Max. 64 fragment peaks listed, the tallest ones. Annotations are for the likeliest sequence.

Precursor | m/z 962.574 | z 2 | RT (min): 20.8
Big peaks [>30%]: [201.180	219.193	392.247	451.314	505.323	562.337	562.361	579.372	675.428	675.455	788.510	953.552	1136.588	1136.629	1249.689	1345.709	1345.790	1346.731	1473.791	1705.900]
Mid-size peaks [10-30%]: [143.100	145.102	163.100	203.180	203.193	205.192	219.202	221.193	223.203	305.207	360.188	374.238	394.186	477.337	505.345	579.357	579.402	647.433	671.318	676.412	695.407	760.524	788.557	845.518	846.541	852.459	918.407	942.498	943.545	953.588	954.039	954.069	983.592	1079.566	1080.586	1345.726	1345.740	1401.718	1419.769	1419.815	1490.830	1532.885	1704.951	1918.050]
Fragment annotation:
305.21	tag ion
392.25	b1
451.31	y1
477.34	a2
505.32	b2
562.34	b3
579.37	y2
647.43	a4
675.43	b4
788.51	b5
845.52	b6
942.50	y5
953.55	p-H2O^2
954.04	p-NH3^2
1079.57	y6
1136.59	y7
1249.69	y8
1345.74	b10
1419.77	y10
1473.79	b11
1532.89	y11
Rank 1: [+304.2054]-SIGLIGHTFDQK[+304.2054] [0.99]
PTMs: an iTRAQ 8-plex tag on the N-terminus and an iTRAQ 8-plex tag on K12; Chemical formula: C73[13C]14H142N22[15N]2O24; Calculated mass: 1923.1039 Da; Matched intensity: 45%; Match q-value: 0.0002

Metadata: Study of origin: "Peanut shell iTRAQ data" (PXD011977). The sample material stems from Arachis hypogaea. The sample: run type: fraction series; material: shell; extract: high-pH reversed-phase peptide fraction; itraq channels: mixed treatment conditions. enzyme=trypsin. Note that the instrument was TripleTOF 5600.